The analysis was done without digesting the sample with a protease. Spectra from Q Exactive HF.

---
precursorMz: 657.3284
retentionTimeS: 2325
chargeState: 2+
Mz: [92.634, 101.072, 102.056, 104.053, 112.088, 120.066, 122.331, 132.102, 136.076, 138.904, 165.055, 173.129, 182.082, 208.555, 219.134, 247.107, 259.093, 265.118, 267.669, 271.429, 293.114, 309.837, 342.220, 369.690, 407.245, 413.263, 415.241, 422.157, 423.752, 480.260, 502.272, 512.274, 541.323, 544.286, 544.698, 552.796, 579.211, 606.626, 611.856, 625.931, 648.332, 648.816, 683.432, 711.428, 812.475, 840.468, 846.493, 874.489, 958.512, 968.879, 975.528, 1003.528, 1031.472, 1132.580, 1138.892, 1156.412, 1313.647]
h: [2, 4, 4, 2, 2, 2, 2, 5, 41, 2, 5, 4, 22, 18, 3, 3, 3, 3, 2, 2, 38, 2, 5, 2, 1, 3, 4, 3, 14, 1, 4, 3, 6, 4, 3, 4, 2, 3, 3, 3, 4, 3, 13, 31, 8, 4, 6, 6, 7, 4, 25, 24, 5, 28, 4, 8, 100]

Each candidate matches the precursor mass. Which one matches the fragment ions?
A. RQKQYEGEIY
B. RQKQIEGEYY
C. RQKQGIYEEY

The peptide is RQKQGIYEEY (C). Totals of matched b and y ions: 4 for A, 5 for B and 8 for C.

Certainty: firm, 99%
Annotated peaks: Q immonium (101.072) | E immonium (102.056) | R-NH3 immonium (112.088) | Y immonium (136.076) | y1 (182.082) | EE internal (259.093) | y2-H2O (293.114) | b3 (413.263) | y3-H2O (422.157) | b8 2+ (502.272) | b4 (541.323) | p-H2O 2+ (648.332) | p-NH3 2+ (648.816) | a6 (683.432) | b6 (711.428) | a7 (846.493) | b7 (874.489) | b8 (1003.528) | b9 (1132.580) | p (1313.647)